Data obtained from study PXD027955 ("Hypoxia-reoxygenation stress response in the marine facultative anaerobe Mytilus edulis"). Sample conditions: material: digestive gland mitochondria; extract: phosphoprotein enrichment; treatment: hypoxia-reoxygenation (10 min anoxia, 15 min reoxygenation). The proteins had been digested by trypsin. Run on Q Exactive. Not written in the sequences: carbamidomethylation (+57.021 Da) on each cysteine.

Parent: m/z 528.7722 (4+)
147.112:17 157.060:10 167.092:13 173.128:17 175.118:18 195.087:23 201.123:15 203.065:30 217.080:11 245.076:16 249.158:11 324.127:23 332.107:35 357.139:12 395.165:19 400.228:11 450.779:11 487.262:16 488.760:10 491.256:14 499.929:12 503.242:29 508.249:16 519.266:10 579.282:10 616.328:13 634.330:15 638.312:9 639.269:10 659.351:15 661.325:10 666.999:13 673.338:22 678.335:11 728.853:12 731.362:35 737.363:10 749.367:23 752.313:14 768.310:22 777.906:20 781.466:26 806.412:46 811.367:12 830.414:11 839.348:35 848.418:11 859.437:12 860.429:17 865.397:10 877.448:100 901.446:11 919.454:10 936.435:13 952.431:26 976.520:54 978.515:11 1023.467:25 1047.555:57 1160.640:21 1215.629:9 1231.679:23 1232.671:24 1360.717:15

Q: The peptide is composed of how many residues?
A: 20 residues long.

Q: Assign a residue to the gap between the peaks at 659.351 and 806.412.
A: The step is 147.061; phenylalanine (F) has residue mass 147.068 and matches it.

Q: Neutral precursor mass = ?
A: The expression (m/z − 1.00728) × 4 evaluates to 2111.060 Da.

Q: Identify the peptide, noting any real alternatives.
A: ISDEIGHEALAVAFRPGSDK 0.99

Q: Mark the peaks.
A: y1+ 147.112, a2+ 173.128, y4-NH3++ 195.087, b2+ 201.123, int SD 203.065, int DE-CO 217.080, int DE 245.076, int GHE 324.127, int SDE 332.107, int PGSD 357.139, int GHEA 395.165, y9++ 488.760, y14+++ 499.929, y5+ 503.242, y6+ 659.351, y19+++ 666.999, y15++ 777.906, y7+ 806.412, y8-H2O+ 859.437, y8-NH3+ 860.429, y8+ 877.448, b9+ 952.431, y9+ 976.520, y10+ 1047.555, y11+ 1160.640, y12+ 1231.679, y13+ 1360.717

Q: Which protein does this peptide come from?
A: G domain-containing protein (MEDL_34091, A0A8S3SHS8), residues 265 to 284.

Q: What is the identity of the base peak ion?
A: For m/z 877.448, the assignment is y8+: the last 8 residues (AFRPGSDK), charge 1+.